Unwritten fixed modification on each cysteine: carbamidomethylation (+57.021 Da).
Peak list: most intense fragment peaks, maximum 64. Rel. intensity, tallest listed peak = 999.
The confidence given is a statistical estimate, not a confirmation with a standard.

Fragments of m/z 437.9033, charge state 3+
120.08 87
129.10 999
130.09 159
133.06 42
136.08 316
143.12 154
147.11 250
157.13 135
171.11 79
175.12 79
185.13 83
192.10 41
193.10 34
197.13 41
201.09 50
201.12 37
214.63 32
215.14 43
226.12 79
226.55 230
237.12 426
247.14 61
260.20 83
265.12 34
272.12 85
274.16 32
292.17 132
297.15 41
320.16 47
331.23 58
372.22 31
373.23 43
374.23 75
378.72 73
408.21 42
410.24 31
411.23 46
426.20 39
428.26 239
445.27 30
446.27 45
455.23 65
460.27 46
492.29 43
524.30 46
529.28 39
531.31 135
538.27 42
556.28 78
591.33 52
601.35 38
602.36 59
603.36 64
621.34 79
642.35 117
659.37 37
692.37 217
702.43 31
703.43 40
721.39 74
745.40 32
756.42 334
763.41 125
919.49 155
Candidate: TYKYPQAEALK [99%]
Calculated mass: 1310.6871 Da | Mass error: +0.8 ppm | Intensity explained: 55% | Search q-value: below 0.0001 | Source protein: Transglutaminase-like enzyme, predicted cysteine protease (Ferpe_2004, H9UEV9) | Location: 60-70 | Species: Fervidobacterium pennivorans | Measured neutral mass: 1310.688 Da | Residues whose order the peaks leave open: T1-Y2
Ion assignments: 129.10: y1-H2O | 130.09: y1-NH3 | 136.08: Imm-Y | 147.11: y1 | 237.12: a2 | 260.20: y2 | 265.12: b2 | 272.12: int AEA | 297.15: int PQA | 331.23: y3 | 378.72: y7++ | 426.20: int PQAE | 455.23: int YKY | 460.27: y4 | 524.30: y9++ | 531.31: y5 | 538.27: b4-H2O | 556.28: b4 | 642.35: y6-NH3 | 659.37: y6 | 756.42: y7 | 919.49: y8

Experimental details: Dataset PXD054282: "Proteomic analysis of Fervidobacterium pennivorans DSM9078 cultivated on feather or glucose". Derived from Fervidobacterium pennivorans DSM 9078. Sample details: strain: DSM 9078; genome: CP003260. The digesting enzyme was trypsin. Analysis was carried out on Orbitrap Exploris 480.